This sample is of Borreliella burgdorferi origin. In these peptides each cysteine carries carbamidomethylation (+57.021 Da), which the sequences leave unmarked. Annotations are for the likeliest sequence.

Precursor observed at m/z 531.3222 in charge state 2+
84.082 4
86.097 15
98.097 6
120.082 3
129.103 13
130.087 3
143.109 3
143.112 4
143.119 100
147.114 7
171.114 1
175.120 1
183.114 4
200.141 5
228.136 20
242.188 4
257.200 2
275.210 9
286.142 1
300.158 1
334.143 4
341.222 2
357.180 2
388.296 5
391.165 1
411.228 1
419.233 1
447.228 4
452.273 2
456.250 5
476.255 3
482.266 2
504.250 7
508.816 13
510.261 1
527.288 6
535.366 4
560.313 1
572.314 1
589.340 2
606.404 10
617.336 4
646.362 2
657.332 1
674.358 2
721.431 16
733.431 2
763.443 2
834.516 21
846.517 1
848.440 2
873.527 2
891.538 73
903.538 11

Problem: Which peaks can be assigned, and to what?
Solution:
147.114 y1 +K
275.210 y2 +K
721.431 y6
834.516 y7 +L
228.136 b2 +NI
341.222 b3 +L
129.103 y1-H2O
130.087 y1-NH3
257.200 y2-H2O
200.141 a2
300.158 int. AIN[Deamidated]
447.228 int. FAIN[Deamidated]
84.082 K-NH3 immonium
86.097 L/I immonium
120.082 F immonium

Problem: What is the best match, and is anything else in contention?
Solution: NILFAIN[Deamidated]KK
Conf.: fairly high
Not ruled out: NILFAN[Deamidated]IKK, very low

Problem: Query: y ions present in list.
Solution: y1, y2, y6 and y7.

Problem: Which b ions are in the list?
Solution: b2 and b3.